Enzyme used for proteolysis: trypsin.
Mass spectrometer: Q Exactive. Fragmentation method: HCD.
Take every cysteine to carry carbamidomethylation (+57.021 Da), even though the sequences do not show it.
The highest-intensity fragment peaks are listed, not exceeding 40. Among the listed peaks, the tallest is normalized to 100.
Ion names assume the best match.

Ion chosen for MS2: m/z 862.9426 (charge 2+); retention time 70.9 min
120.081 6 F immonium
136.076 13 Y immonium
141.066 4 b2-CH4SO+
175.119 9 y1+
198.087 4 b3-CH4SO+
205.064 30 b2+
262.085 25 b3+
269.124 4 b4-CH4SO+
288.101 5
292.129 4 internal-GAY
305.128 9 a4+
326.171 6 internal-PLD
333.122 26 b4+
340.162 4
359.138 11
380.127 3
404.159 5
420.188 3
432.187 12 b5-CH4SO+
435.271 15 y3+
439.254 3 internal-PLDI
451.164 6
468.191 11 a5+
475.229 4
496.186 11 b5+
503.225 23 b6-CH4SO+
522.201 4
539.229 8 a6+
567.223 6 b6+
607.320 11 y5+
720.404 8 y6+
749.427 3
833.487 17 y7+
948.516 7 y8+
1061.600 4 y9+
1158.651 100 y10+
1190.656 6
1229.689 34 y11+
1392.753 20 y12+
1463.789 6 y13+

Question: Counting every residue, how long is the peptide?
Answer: It has 16 residues.

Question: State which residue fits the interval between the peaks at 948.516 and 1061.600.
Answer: The spacing of 113.084 matches leucine or isoleucine (L/I), whose residue mass is 113.084.

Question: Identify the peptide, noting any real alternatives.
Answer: M[Oxidation]GGAYAPLDIIGDFLR (near certain)

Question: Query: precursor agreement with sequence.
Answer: Theoretical m/z 862.9374; mass error +6.0 ppm.

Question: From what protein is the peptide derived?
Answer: Uroporphyrinogen decarboxylase (URO-D) domain-containing protein (TEPIRE1_0326, U4QKJ7, Tepidanaerobacter acetatoxydans), residues 208 to 223.

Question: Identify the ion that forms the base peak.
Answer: m/z 1158.651 is labelled y10+, which refers to the last 10 residues (PLDIIGDFLR), charge 1+.